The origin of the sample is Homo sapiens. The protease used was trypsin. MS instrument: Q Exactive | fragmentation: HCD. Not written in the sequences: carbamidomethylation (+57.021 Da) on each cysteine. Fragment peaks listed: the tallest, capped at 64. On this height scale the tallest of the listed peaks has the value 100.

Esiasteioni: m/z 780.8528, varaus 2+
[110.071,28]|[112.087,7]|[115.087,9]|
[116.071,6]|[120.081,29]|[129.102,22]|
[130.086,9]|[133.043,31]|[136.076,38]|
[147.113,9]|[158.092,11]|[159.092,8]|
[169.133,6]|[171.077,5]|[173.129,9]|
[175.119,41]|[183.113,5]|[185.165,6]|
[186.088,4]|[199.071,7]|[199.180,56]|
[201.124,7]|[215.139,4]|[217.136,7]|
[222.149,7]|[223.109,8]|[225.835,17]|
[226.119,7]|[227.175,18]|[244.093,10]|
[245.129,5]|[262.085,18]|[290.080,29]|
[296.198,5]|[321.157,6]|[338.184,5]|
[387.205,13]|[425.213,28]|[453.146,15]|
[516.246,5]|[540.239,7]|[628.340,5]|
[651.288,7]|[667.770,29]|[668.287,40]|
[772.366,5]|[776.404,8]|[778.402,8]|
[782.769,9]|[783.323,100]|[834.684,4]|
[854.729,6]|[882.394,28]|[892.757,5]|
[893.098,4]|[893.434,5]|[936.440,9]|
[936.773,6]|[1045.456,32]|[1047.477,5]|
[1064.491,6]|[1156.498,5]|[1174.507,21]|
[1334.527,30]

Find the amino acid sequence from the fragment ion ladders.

The precursor sits at m/z 780.8528 with charge 2+, so the neutral mass is 1559.691 Da.

From the C-terminus, the y series, with water plus one proton (19.018) as its origin:
y1 175.119: +156.101 = R
y2 338.184: +163.065 = Y
y3 425.213: +87.029 = S
y4 540.239: +115.026 = D
y6 783.323: +243.084 = possibly D + Q, or E + N, or G + W
y7 882.394: +99.071 = V
y8 1045.456: +163.062 = Y
y9 1174.507: +129.051 = E
y10 1334.527: +160.020 = C(+57.02)
Spacing between the final y ion and MH+: 226.17 = possibly L/I + L/I

b ladder as read from the N-terminus, with a proton (1.007) as the base:
b2 227.175: +226.168 = possibly L/I + L/I
b3 387.205: +160.030 = C(+57.02)
b4 516.246: +129.041 = E

Putting the steps together: <gap 226.168>CEYV<gap 243.084>DSYR. This is not a full sequence.

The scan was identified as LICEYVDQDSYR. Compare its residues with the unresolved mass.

Gap 226.168 -> LI (226.168)
Gap 243.084 -> DQ (243.086)
The whole peptide comes to 1559.693 Da, against 1559.691 measured.

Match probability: 99%
Peak assignments: y1 = 175.119; y2 = 338.184; y3 = 425.213; y4 = 540.239; y6 = 783.323; y7 = 882.394; y8 = 1045.456; y9 = 1174.507; y10 = 1334.527; y10++ = 667.770; b2 = 227.175; b3 = 387.205; b4 = 516.246; y1-NH3 = 158.092; y2-NH3 = 321.157; y9-H2O = 1156.498; a2 = 199.180; int. DQ = 244.093; int. CE-CO = 262.085; int. CE = 290.080; int. CEY = 453.146; Imm-R-NH3 = 112.087; Imm-C(cam) = 133.043; Imm-Y = 136.076